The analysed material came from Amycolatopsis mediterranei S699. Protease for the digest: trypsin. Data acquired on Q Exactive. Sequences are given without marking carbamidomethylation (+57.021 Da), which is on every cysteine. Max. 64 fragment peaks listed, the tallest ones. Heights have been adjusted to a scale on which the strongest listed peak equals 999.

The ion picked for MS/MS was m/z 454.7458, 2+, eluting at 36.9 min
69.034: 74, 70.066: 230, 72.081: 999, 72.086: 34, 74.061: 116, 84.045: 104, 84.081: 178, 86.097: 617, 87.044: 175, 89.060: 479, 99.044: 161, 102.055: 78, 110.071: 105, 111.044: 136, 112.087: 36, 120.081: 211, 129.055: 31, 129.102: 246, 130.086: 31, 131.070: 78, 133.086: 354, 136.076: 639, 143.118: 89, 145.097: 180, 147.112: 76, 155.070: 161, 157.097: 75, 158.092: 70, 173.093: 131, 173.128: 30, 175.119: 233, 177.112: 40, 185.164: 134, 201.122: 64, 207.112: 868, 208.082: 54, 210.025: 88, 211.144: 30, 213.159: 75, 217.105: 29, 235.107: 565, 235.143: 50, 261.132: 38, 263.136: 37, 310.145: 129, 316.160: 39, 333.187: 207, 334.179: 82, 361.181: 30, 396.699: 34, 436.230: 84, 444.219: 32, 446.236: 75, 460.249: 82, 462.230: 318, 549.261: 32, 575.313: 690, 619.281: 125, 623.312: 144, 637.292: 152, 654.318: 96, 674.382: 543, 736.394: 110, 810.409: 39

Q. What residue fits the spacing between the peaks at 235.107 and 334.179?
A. Gap: 99.072 | Match: valine (V) | Residue mass: 99.068

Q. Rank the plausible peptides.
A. AYVLETGR
Certainty: 98%

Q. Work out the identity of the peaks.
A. immonium V at 72.081 | immonium T at 74.061 | immonium E-H2O at 84.045 | immonium L/I at 86.097 | immonium E at 102.055 | immonium R-NH3 at 112.087 | immonium Y at 136.076 | y1-NH3 at 158.092 | y1 at 175.119 | internal-VL-CO at 185.164 | a2 at 207.112 | internal-VL at 213.159 | b2 at 235.107 | internal-YV-CO at 235.143 | internal-YV at 263.136 | y3 at 333.187 | b3 at 334.179 | y4-H2O at 444.219 | precursor-NH3++ at 446.236 | y4 at 462.230 | y5 at 575.313 | y6 at 674.382